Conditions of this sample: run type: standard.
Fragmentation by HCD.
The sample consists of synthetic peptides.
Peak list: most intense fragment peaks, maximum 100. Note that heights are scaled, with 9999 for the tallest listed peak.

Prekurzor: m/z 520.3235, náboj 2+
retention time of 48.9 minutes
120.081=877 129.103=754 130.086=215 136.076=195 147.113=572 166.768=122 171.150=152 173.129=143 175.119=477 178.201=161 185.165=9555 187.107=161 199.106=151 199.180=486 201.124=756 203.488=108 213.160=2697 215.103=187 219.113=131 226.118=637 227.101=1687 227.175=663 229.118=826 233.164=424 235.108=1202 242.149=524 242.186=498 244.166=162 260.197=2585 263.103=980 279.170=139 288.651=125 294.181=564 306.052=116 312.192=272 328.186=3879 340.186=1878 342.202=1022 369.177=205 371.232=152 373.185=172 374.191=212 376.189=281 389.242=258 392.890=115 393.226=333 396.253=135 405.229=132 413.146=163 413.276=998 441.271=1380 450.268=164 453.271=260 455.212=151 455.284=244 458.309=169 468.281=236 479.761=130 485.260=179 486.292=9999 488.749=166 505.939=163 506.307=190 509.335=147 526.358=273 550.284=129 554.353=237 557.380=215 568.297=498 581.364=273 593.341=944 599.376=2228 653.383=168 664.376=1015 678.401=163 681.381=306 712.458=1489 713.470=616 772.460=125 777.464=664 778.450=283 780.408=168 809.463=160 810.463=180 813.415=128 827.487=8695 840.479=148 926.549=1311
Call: LVDILPEIK
Certainty: confident, 99%
PTMs: none
Calculated monoisotopic mass: 1038.6325 Da
Intensity explained: 77%
Measured neutral mass: 1038.632 Da
Ion assignments:
mz,ion
486.292,y4
185.165,a2
827.487,y7
328.186,b3
213.160,b2
260.197,y2
599.376,y5
340.186,internal LPE
227.101,internal PE
712.458,y6
441.271,b4
926.549,y8
342.202,internal DIL
413.276,a4
229.118,internal DI
201.124,internal DI-CO
129.103,y1-H2O
227.175,internal IL
147.113,y1
242.186,y2-H2O
199.180,internal IL-CO
526.358,a5
581.364,y5-H2O
453.271,internal ILPE
389.242,y3
554.353,b5
468.281,y4-H2O
130.086,y1-NH3
215.103,internal VD
810.463,y7-NH3
187.107,internal VD-CO
371.232,y3-H2O
199.106,internal PE-CO
Looks chimeric with: DFLASLAFR (2+), giving y1 175.119, b2 263.103, b3 376.189, y3 393.226, y4 506.307, y5 593.341, y6 664.376, y7 777.464